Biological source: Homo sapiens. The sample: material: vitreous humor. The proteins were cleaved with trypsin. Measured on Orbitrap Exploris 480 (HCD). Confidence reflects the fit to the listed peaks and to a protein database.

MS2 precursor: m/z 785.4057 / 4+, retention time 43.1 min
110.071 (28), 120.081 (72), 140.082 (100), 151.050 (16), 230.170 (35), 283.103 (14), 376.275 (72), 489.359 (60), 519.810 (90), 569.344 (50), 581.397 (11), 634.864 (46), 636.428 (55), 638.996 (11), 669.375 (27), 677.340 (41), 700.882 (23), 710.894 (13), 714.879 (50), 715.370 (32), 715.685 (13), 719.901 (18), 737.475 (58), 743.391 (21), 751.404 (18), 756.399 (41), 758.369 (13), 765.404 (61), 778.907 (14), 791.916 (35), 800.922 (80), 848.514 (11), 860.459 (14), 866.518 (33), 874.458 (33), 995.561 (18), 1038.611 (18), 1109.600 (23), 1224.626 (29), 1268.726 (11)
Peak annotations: y(1) (376.275), y(2) (489.359), y(3) (636.428), y(4) (737.475), y(5) (866.518), y(6) (995.561), y(7) (1109.600), y(8) (1224.626), b(7) (1038.611), b(7)²⁺ (519.810), b(8)²⁺ (569.344), b(9) (1268.726), b(9)²⁺ (634.864), b(14)³⁺ (638.996), b(15)³⁺ (677.340), b(17)³⁺ (758.369), y(5)-H2O (848.514), b(3)-NH3 (581.397), H immonium (110.071), F immonium (120.081), cleaved tag (230.170)
Top hit: (tmt)-LVRPEVDVMC(pam)TAFH(ox)DNEETFLK(tmt)
Confidence: 0.35
Other candidates: another sequence or form (0.65)
Precursor neutral mass: 3137.594 Da